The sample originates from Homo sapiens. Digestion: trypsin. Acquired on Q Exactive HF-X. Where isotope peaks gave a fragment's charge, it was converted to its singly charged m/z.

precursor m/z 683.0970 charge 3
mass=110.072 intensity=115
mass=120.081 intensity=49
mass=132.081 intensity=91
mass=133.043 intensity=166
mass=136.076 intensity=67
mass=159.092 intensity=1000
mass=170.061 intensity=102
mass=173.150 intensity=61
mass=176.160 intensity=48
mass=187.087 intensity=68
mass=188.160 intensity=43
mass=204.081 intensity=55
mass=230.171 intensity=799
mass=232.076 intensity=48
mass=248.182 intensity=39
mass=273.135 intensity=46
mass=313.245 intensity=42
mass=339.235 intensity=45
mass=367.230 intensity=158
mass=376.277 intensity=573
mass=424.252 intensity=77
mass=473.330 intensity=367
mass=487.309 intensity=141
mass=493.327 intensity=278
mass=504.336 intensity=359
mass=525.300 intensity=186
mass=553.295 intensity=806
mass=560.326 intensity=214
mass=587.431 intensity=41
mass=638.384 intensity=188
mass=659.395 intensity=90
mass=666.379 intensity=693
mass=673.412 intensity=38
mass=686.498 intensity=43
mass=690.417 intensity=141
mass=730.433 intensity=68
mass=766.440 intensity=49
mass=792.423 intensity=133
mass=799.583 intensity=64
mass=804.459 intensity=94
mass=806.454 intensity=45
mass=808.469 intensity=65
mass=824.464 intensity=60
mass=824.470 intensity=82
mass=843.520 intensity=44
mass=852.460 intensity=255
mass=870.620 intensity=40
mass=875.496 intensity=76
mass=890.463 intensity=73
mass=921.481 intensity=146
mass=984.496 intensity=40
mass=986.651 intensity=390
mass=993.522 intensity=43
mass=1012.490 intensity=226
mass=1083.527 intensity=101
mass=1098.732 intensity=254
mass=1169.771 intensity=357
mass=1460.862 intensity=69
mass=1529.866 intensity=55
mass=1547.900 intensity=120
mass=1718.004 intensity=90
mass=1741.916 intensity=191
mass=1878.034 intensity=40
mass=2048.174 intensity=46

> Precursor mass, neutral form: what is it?
In daltons, 2046.269, from (m/z − 1.00728) × 3.

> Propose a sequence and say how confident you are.
[TMT6plex]-K[TMT6plex]VLADLAIYEPK[TMT6plex]
Confidence: very strong, 99%

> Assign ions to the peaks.
376.277 y1
473.330 y2
1460.862 y11
587.431 b1
686.498 b2
799.583 b3
870.620 b4
493.327 b5(2+)
1098.732 b6
1169.771 b7
136.076 immonium Y
230.171 whole tag

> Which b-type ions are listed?
b1, b2, b3, b4, b5, b6 and b7.

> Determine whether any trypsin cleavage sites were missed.
1, namely after K1.

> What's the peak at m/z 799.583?
m/z 799.583 is assigned as b3, that is, the first 3 residues (KVL), charge 1+.